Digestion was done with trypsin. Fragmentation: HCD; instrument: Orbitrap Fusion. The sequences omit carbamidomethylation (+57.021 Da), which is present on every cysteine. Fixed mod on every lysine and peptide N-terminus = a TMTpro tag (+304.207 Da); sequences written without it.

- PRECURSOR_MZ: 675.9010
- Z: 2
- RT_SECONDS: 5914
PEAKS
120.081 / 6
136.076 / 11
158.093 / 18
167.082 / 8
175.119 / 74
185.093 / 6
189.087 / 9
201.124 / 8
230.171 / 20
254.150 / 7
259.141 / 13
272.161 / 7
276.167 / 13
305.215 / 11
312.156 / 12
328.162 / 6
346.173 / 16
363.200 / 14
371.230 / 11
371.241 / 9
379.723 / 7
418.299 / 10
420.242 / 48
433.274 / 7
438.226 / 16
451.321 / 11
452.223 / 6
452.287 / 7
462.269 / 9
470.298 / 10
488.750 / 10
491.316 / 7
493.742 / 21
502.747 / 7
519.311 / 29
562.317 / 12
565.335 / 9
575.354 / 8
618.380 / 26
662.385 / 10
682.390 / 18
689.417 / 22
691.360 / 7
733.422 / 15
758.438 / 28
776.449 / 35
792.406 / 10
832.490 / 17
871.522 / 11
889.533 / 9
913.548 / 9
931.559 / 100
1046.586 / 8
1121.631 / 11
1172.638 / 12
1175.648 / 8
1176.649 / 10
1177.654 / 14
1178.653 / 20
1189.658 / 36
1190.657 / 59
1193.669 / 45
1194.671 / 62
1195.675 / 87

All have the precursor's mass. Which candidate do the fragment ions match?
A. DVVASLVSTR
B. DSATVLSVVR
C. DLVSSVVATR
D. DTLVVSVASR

A
b and y ions matched to peaks: 15 for A, 3 for B, 4 for C and 3 for D.

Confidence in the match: 0.99
Assignments: {"y1-17": 158.093, "y1": 175.119, "ST internal": 189.087, "SL internal": 201.124, "ASL-18 internal": 254.150, "y2-17": 259.141, "ASL internal": 272.161, "y2": 276.167, "cleaved tag": 305.215, "y3-17": 346.173, "y3": 363.200, "VASL internal": 371.230, "b1": 420.242, "y4": 462.269, "a2": 491.316, "b2": 519.311, "y5": 575.354, "b3": 618.380, "y6": 662.385, "b4": 689.417, "y7": 733.422, "b5-18": 758.438, "b5": 776.449, "y8": 832.490, "b6-18": 871.522, "b6": 889.533, "y9-18": 913.548, "y9": 931.559}